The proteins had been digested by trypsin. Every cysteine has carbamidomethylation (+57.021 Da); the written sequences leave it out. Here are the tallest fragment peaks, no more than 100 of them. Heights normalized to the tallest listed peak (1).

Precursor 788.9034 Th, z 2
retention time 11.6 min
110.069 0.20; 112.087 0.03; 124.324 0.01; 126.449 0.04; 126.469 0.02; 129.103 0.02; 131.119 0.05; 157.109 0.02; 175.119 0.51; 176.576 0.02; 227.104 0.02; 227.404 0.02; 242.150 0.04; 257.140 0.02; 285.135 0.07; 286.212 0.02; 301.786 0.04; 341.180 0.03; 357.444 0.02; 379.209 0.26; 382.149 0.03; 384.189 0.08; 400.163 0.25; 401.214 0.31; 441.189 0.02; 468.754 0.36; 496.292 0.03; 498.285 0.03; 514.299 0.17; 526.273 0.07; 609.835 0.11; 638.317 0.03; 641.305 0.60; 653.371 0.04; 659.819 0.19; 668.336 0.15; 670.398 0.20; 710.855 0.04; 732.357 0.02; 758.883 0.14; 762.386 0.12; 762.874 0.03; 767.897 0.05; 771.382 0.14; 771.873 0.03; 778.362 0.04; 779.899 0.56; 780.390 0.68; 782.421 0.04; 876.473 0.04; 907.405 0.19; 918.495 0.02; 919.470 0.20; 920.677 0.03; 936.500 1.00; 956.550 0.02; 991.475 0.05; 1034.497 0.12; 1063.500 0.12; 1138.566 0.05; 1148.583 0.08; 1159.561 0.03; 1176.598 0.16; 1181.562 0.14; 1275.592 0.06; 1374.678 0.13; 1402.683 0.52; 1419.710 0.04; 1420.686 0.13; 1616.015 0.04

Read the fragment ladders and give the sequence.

Since the precursor at m/z 788.9034 has charge 2+, its neutral mass is 1575.792 Da.

y ladder as read from the C-terminus, with water plus a proton (19.018) as the base:
y1 175.119: +156.101 = R
y3 401.214: +226.095 = tentatively E + P, order unknown
y4 514.299: +113.085 = L/I
y5 670.398: +156.099 = R
y7 936.500: +266.102 = tentatively E + H, order unknown
From the end of the y ladder to the whole peptide (MH+): 640.30 = a stretch of undetermined residues

With a proton (1.007) as the starting point, the b ladder from the N-terminus reads:
b2 242.150: +241.143 = tentatively L/I + Q, order unknown
b3 379.209: +137.059 = H
b4 526.273: +147.064 = F
b5 641.305: +115.032 = D
b6 778.362: +137.057 = H
b7 907.405: +129.043 = E
b8 1063.500: +156.095 = R
b9 1176.598: +113.098 = L/I
b11 1402.683: +226.085 = tentatively E + P, order unknown
Last b -> MH+ - H2O (whole peptide): 156.11 = R

What the steps support is [241.143 Da]HFDHERL[226.085 Da]R; they leave the rest open. Read L as L or I.

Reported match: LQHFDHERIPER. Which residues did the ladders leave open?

LQ accounts for the 241.143 gap (calc. 241.143).
PE accounts for the 226.085 gap (calc. 226.095).
Total: 1575.791 Da calculated, 1575.792 Da from the precursor.

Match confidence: almost certain, 99%
Marked peaks:
mz,ion
175.119,y1
401.214,y3
514.299,y4
670.398,y5
936.500,y7
468.754,y7(2+)
668.336,y10(2+)
732.357,y11(2+)
242.150,b2
379.209,b3
526.273,b4
641.305,b5
778.362,b6
907.405,b7
1063.500,b8
1176.598,b9
1402.683,b11
157.109,y1-H2O
384.189,y3-NH3
496.292,y4-H2O
653.371,y5-NH3
782.421,y6-NH3
918.495,y7-H2O
919.470,y7-NH3
1034.497,y8-NH3
1181.562,y9-NH3
659.819,y10-NH3(2+)
1159.561,b9-NH3
498.285,a4
779.899,precursor-H2O(2+)
780.390,precursor-NH3(2+)
227.104,PE internal
257.140,HF-CO internal
285.135,HF internal
400.163,HFD internal
110.069,H immonium
112.087,R-NH3 immonium